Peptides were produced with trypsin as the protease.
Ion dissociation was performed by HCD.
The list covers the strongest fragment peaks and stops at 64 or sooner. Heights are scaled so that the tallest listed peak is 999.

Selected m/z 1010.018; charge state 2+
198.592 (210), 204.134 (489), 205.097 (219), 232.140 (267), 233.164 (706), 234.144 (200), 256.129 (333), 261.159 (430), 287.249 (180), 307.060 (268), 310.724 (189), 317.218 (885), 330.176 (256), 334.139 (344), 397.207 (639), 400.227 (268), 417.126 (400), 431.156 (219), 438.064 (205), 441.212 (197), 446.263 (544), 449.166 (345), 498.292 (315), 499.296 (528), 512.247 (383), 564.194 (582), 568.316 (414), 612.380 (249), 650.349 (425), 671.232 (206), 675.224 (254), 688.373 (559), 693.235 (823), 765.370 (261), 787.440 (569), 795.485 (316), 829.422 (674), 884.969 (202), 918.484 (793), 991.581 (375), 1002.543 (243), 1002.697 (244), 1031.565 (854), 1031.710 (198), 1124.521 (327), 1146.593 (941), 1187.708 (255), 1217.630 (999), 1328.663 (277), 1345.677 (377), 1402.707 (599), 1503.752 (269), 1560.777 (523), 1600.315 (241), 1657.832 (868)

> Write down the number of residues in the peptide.
19 residues in total.

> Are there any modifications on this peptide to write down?
No modification to report.

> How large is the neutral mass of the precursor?
The neutral mass is 2018.021 Da, from (m/z − 1.00728) × 2.

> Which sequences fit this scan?
FLTPGTGQADLMVNQTIGR 0.99

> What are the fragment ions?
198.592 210 ?
204.134 489 ?
205.097 219 ?
232.140 267 y2
233.164 706 a2
234.144 200 ?
256.129 333 int(TPG)
261.159 430 b2
287.249 180 ?
307.060 268 ?
310.724 189 ?
317.218 885 ?
330.176 256 ?
334.139 344 ?
397.207 639 ?
400.227 268 ?
417.126 400 ?
431.156 219 ?
438.064 205 ?
441.212 197 int(PGTGQ)
446.263 544 ?
449.166 345 ?
498.292 315 ?
499.296 528 ?
512.247 383 int(PGTGQA)
564.194 582 ?
568.316 414 ?
612.380 249 ?
650.349 425 ?
671.232 206 ?
675.224 254 ?
688.373 559 y6
693.235 823 ?
765.370 261 ?
787.440 569 y7
795.485 316 ?
829.422 674 y16 2+
884.969 202 ?
918.484 793 y8
991.581 375 ?
1002.543 243 ?
1002.697 244 ?
1031.565 854 y9
1031.710 198 ?
1124.521 327 ?
1146.593 941 y10
1187.708 255 ?
1217.630 999 y11
1328.663 277 y12-NH3
1345.677 377 y12
1402.707 599 y13
1503.752 269 y14
1560.777 523 y15
1600.315 241 ?
1657.832 868 y16

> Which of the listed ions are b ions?
b2.

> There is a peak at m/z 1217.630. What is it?
That peak, m/z 1217.630, is y11: the last 11 residues (ADLMVNQTIGR), charge 1+.

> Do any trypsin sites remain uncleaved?
It has none.

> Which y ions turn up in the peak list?
y2, y6, y7, y8, y9, y10, y11, y12, y13, y14, y15 and y16.